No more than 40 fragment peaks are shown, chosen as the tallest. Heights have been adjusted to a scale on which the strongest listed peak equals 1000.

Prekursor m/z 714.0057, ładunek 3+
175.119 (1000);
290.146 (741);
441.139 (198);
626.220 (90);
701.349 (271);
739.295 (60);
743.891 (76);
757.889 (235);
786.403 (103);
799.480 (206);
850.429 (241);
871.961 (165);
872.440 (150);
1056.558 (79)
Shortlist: {"KGNVATEISTERDLGQC(triox)DR": "40%"}
Neutral mass: 2138.995 Da
Fragment assignments: y1 = 175.119, y2 = 290.146, b13(2+) = 701.349, b16(2+) = 850.429, b14(2+) = 757.889, y3 = 441.139, b15(2+) = 786.403, y5 = 626.220, y6 = 739.295

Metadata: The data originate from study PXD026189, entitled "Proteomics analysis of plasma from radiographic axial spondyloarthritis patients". Origin (species): Homo sapiens. The sample: material: depleted plasma; time: baseline; treatment: none (pre-treatment); clinical group: axial spondyloarthritis, responder. The digestion used trypsin. MS/MS acquired on Q Exactive HF.